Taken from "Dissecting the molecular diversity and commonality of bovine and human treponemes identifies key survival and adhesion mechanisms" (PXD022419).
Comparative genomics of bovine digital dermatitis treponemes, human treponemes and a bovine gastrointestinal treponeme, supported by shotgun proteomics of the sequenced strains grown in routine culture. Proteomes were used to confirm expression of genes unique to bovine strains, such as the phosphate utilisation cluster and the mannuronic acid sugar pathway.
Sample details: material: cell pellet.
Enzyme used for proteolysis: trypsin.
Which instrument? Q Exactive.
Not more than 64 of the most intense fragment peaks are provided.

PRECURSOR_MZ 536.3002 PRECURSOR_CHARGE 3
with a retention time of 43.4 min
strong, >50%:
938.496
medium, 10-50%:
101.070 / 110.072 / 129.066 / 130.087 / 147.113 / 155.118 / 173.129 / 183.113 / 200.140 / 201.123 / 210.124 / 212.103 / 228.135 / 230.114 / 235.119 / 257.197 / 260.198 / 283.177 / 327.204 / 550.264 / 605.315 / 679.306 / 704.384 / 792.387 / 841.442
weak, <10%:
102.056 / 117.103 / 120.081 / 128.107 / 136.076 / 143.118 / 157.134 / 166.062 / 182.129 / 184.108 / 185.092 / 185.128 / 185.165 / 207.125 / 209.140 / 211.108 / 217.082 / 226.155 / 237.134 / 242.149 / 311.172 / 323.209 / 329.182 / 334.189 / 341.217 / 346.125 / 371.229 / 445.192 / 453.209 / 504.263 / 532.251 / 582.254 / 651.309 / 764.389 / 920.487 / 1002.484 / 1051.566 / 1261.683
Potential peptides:
- GATVQVIPHVTDEIK, probability 0.99
Modified residues: none; Formula: C71H119N19O23; Calculated monoisotopic mass: 1605.8726 Da; Matched intensity: 77%; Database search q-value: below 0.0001; Source protein: CTP synthase (pyrG, A0AA87NRH1); Neutral mass: 1605.879 Da
Peak assignments: 938.496: y8, 173.129: int. TV-CO, 228.135: int. VQ, 235.119: int. PH, 101.070: a2, 200.140: int. VQ-CO, 841.442: y7, 212.103: b3-H2O, 147.113: y1, 183.113: int. TV-H2O, 704.384: y6, 605.315: y5, 679.306: int. PHVTDE, 230.114: b3, 130.087: y1-NH3, 260.198: y2, 110.072: H immonium, 129.066: b2, 550.264: int. PHVTD, 201.123: int. TV, 327.204: int. VQV, 329.182: b4, 1261.683: y11-NH3, 207.125: int. PH-CO, 311.172: b4-H2O, 334.189: int. PHV, 346.125: int. TDE, 209.140: int. HV-CO, 504.263: y4, 237.134: int. HV, 453.209: int. HVTD, 371.229: y3-H2O, 217.082: int. TD, 445.192: int. VTDE, 341.217: int. QVI, 920.487: y8-H2O, 102.056: E immonium